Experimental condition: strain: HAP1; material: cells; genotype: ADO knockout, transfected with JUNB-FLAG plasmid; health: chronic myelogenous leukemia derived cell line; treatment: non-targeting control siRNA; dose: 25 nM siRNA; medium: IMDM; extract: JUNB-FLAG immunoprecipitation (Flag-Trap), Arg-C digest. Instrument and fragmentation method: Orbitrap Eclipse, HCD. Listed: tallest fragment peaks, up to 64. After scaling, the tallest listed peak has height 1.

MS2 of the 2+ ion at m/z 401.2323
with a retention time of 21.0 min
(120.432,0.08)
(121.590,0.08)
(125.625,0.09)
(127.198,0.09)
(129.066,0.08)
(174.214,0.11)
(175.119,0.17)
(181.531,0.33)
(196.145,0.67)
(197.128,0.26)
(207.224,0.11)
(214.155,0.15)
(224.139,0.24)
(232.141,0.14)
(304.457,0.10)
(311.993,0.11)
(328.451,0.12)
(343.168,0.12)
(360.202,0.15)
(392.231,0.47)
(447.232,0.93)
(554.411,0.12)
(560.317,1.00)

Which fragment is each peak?
175.12: y1 +R; 232.14: y2 +G; 360.20: y3 +Q; 447.23: y4 +S; 560.32: y5 +L; 224.14: b2-H2O; 214.16: a2; 392.23: precursor-H2O 2+

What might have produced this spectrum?
1. QLLSQGR	high

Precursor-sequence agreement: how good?
Error -0.5 ppm vs. calculated m/z 401.2325.

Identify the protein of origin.
Guanine nucleotide-binding protein subunit beta-like protein 1 (GNB1L, Q9BYB4), residues 82 to 88.

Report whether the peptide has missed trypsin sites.
There are none.

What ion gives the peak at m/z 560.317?
Peak at m/z 560.317, assigned y5: the last 5 residues (LSQGR), charge 1+.